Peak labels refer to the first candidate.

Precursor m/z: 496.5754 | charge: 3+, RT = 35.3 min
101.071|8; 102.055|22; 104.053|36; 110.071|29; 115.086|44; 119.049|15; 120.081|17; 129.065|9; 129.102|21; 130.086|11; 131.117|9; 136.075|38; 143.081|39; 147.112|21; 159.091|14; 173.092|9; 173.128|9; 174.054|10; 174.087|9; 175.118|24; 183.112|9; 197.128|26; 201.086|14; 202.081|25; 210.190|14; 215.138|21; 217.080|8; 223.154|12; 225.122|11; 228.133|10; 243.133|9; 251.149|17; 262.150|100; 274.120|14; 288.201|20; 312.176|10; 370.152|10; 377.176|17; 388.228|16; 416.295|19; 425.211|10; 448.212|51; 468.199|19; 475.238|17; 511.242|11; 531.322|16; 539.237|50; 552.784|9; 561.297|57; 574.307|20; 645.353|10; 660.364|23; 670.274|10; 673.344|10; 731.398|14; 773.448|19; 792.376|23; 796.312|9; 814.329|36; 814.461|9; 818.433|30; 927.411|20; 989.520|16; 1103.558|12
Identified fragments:
175.118 → y1 +R
262.150 → y2 +S
377.176 → y3 +D
448.212 → y4 +A
561.297 → y5 +I
731.398 → y7 +GL
818.433 → y8 +S
475.238 → y9++ +M
251.149 → b2 +HI
468.199 → b4 +GC[Carbamidomethyl]
539.237 → b5 +A
670.274 → b6 +M
814.329 → b8 +SG
927.411 → b9 +L
370.152 → b7-H2O++
796.312 → b8-H2O
223.154 → a2
511.242 → a5
104.053 → imm. M
110.071 → imm. H
Shortlist:
1) HIGC[Carbamidomethyl]AMSGLIADSR (99%)
PTMs: carbamidomethylation on C4
Formula: C60H102N20O20S2
Precursor mass error: +1.5 ppm
Matched intensity: 45%
Backbone bonds with an ion: 11 of 13
Protein: Proteasome subunit alpha type (LOC116305451, A0A6P8IZM9)
Measured neutral mass: 1486.704 Da

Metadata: The sample derives from Actinia fragacea. Digestion enzyme: trypsin. For these measurements the instrument was Q Exactive HF.